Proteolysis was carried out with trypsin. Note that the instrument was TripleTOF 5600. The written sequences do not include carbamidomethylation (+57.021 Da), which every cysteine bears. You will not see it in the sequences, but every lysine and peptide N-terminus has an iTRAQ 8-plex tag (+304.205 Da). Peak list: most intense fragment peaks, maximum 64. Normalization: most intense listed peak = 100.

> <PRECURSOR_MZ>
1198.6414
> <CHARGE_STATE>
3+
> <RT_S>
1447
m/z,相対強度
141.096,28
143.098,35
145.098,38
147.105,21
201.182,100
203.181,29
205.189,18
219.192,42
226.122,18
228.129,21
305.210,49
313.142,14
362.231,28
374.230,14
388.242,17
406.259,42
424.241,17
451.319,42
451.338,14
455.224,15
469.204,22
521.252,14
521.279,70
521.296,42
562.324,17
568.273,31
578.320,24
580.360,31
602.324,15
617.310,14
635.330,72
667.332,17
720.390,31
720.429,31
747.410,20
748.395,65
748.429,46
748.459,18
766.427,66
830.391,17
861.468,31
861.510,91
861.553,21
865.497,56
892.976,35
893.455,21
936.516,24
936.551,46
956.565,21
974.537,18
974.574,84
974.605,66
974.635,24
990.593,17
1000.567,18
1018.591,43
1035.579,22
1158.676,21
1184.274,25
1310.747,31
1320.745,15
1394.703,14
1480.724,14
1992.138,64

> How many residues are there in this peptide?
Residue count: 27.

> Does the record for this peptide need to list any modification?
No, none.

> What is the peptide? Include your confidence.
TDGGILLPSTAQTKPQGGEVVAVGEEK - near certain, 99%

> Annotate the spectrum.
{"b1": 406.259, "y5-H2O^2+": 424.241, "y1": 451.319, "int PQGGE": 469.204, "b2": 521.279, "int PQGGEV": 568.273, "b3": 578.320, "y2": 580.360, "b4-H2O": 617.310, "b4": 635.330, "b5": 748.429, "y4": 766.427, "b6": 861.510, "y5": 865.497, "y6": 936.516, "b7-H2O": 956.565, "b7": 974.574, "y7-NH3": 1018.591, "y7": 1035.579, "b9": 1158.676, "y20^2+": 1310.747, "y10": 1320.745, "b14": 1992.138}

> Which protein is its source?
20 kDa chaperonin, chloroplastic (Ahy_B03g065281, A0A445A189), residues 105 to 131; number of other genes with the same peptide: 1.

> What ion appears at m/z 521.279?
For m/z 521.279, the assignment is b2: the first 2 residues (TD), charge 1+.

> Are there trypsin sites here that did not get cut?
No site was missed.